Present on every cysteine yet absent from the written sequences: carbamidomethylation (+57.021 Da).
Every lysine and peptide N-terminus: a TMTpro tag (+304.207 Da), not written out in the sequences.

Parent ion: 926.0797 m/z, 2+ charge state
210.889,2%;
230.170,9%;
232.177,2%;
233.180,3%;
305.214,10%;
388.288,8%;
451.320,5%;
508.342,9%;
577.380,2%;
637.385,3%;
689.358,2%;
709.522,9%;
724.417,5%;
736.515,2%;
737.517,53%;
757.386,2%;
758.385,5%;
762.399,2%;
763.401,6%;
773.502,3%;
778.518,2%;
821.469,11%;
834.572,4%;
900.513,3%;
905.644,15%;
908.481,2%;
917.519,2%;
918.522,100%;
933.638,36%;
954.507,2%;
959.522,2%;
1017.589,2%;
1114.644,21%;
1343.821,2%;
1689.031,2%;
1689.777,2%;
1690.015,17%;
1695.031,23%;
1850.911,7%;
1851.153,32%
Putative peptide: KPVPPSEGK
How sure: near certain, 99%
Runners-up: none found
Mods: only the fixed ones; Chemical formula: C66[13C]21H146N14[15N]6O22; Precursor error: +0.1 ppm; Share of listed intensity explained: 74%; Protein match: Bcl-2-like protein 13 (BCL2L13, Q9BXK5); Residues: 432-440; Organism: Homo sapiens; Precursor neutral mass: 1850.145 Da; Order taken from the database: none
Explained peaks: y1 at 451.320 | y2 at 508.342 | y3 at 637.385 | y4 at 724.417 | y5 at 821.469 | y6 at 918.522 | y7 at 1017.589 | y8 at 1114.644 | b1 at 737.517 | b2 at 834.572 | b3 at 933.638 | b7 at 1343.821 | y6-H2O at 900.513 | a1 at 709.522 | a3 at 905.644 | precursor at 1851.153 | intact tag at 305.214

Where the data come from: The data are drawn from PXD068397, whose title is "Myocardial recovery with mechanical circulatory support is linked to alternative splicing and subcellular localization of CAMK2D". Taxonomy: Homo sapiens. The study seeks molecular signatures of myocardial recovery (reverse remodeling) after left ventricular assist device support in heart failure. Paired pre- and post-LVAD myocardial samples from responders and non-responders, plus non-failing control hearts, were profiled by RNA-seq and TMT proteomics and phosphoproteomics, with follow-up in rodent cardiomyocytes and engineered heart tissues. The digestion used trypsin. The mass spectrometer used for acquisition was Q Exactive HF-X. These are deconvoluted peaks, so an ion of higher charge, the precursor included, can appear at its 1+ m/z.